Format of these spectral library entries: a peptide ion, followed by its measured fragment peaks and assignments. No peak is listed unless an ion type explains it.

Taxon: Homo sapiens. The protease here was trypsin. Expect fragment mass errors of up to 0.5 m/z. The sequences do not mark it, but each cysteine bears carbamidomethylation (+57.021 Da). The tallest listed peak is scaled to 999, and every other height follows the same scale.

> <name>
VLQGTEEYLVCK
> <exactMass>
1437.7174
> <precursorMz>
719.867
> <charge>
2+
m/z	height	annotation
307.13	110	y2
341.20	84	b3
406.16	139	y3
482.21	27	b5-NH3
499.29	61	b5
519.20	120	y4
520.23	44	y4 13C
604.93	623	y10-H2O++
613.93	999	y10++
628.37	87	b6
670.53	181	y11++
710.63	392	precursor-H2O++
811.44	108	y6
812.45	50	y6 13C
892.51	45	a8
920.62	76	b8
940.51	130	y7
1033.49	80	b9
1034.52	31	b9 13C
1041.46	79	y8
1042.52	36	y8 13C
1080.38	111	y9-H2O
1098.45	517	y9
1099.55	227	y9 13C
1114.63	41	b10-H2O
1132.52	137	b10
1133.55	27	b10 13C
1208.57	48	y10-H2O
1209.55	87	y10-NH3
1210.68	31	y10-NH3 13C
1226.58	112	y10
1227.62	67	y10 13C
1292.72	45	b11
//
Estimated confidence: 99%